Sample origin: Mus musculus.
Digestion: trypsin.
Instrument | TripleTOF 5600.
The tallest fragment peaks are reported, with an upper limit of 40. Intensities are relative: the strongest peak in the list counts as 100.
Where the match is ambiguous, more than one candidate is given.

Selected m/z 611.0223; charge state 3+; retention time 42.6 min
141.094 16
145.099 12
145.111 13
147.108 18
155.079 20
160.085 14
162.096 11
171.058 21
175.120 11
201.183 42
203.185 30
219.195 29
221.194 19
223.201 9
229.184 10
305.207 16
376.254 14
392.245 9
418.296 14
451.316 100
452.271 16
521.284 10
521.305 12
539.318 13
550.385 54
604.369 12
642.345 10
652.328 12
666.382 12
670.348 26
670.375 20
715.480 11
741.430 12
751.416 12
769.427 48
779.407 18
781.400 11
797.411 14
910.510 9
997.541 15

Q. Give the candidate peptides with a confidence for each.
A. [iTRAQ8plex]-FSMVIDNGIVK[iTRAQ8plex] 98%

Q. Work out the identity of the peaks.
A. y1 at 451.316 | b2-H2O at 521.305 | b2 at 539.318 | y2 at 550.385 | b3 at 670.348 | a4 at 741.430 | b4-H2O at 751.416 | b4 at 769.427 | b6 at 997.541